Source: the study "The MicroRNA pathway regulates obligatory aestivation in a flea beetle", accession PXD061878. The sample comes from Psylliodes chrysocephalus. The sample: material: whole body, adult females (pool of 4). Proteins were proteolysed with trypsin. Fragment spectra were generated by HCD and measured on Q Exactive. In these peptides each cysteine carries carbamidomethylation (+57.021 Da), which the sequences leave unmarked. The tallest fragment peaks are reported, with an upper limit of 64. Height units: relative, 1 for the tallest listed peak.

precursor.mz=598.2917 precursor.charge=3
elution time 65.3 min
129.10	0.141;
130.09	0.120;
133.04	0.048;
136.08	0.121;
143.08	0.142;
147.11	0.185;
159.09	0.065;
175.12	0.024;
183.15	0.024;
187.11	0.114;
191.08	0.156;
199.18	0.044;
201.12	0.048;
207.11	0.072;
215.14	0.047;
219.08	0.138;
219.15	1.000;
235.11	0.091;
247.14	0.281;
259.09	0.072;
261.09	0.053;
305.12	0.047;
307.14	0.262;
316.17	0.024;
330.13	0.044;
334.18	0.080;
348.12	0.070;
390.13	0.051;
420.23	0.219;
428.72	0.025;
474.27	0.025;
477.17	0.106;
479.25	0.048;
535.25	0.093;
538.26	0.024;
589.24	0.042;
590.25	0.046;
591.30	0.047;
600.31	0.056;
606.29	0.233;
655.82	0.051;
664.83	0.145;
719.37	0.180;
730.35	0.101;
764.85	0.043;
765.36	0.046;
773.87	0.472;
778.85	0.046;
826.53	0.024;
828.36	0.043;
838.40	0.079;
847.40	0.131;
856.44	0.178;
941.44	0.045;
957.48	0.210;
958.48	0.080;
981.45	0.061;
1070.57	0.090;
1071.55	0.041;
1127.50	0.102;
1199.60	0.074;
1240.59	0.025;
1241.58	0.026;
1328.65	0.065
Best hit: VFSMEELTHIADLCK [confident, 99%]
Mods: only the fixed ones; Elemental formula: C78H125N19O25S2; Calculated monoisotopic mass: 1791.8535 Da; Error: -0.2 ppm; Intensity explained: 81%; Backbone bonds with an ion: 14 of 14; Taxon: Psylliodes chrysocephalus
Explained peaks: 129.10 is y1-H2O, 130.09 is y1-NH3, 133.04 is C(cam) immonium, 147.11 is y1, 191.08 is internal-SM-CO, 207.11 is internal-FS-CO, 215.14 is internal-LT, 219.08 is internal-SM, 219.15 is a2, 235.11 is internal-FS, 247.14 is b2, 259.09 is internal-EE, 261.09 is internal-ME, 307.14 is y2, 316.17 is b3-H2O, 334.18 is b3, 348.12 is internal-SME, 390.13 is internal-MEE, 420.23 is y3, 428.72 is y7^2+, 477.17 is internal-SMEE, 479.25 is y8^2+, 535.25 is y4, 591.30 is y10-H2O^2+, 600.31 is y10^2+, 606.29 is y5, 655.82 is y11-H2O^2+, 664.83 is y11^2+, 719.37 is y6, 730.35 is y12^2+, 764.85 is y13-H2O^2+, 773.87 is y13^2+, 838.40 is y14-H2O^2+, 847.40 is y14^2+, 856.44 is y7, 957.48 is y8, 1070.57 is y9, 1199.60 is y10, 1240.59 is b11-H2O, 1328.65 is y11